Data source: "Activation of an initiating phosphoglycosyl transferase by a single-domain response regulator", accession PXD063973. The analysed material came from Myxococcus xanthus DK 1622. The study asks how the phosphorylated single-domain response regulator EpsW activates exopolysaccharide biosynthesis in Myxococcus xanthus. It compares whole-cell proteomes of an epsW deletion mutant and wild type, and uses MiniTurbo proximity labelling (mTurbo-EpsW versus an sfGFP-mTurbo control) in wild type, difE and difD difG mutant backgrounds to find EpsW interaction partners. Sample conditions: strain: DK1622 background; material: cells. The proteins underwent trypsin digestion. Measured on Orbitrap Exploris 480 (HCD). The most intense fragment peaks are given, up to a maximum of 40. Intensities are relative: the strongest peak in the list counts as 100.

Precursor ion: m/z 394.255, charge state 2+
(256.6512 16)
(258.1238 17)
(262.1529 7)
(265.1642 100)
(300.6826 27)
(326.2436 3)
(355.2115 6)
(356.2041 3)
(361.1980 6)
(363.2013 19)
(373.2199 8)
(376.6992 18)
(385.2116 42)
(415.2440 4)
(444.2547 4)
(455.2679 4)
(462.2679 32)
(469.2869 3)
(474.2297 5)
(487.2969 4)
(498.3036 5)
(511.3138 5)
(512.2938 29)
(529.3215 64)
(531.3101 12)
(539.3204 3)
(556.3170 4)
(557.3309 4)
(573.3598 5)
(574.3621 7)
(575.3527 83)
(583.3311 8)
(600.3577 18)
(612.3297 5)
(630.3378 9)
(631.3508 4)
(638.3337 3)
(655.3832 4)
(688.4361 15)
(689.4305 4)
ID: VLLVSTR
Match probability: 98%
Could also be: nothing close
Mods: none
Chemical formula: C35H66N10O10
Calculated monoisotopic mass: 786.4963 Da
Share of listed intensity explained: 25%
Backbone bonds with an ion: 4 of 6
Measured neutral mass: 786.495 Da
Order not shown by the fragments: S5-R7
Peaks accounted for:
(256.6512 16) "unknown"
(258.1238 17) "unknown"
(262.1529 7) "unknown"
(265.1642 100) "unknown"
(300.6826 27) "unknown"
(326.2436 3) "b3"
(355.2115 6) "unknown"
(356.2041 3) "unknown"
(361.1980 6) "unknown"
(363.2013 19) "y3"
(373.2199 8) "unknown"
(376.6992 18) "unknown"
(385.2116 42) "unknown"
(415.2440 4) "unknown"
(444.2547 4) "y4-H2O"
(455.2679 4) "unknown"
(462.2679 32) "y4"
(469.2869 3) "unknown"
(474.2297 5) "unknown"
(487.2969 4) "unknown"
(498.3036 5) "unknown"
(511.3138 5) "unknown"
(512.2938 29) "unknown"
(529.3215 64) "unknown"
(531.3101 12) "unknown"
(539.3204 3) "unknown"
(556.3170 4) "unknown"
(557.3309 4) "unknown"
(573.3598 5) "unknown"
(574.3621 7) "unknown"
(575.3527 83) "y5"
(583.3311 8) "unknown"
(600.3577 18) "unknown"
(612.3297 5) "unknown"
(630.3378 9) "unknown"
(631.3508 4) "unknown"
(638.3337 3) "unknown"
(655.3832 4) "unknown"
(688.4361 15) "y6"
(689.4305 4) "unknown"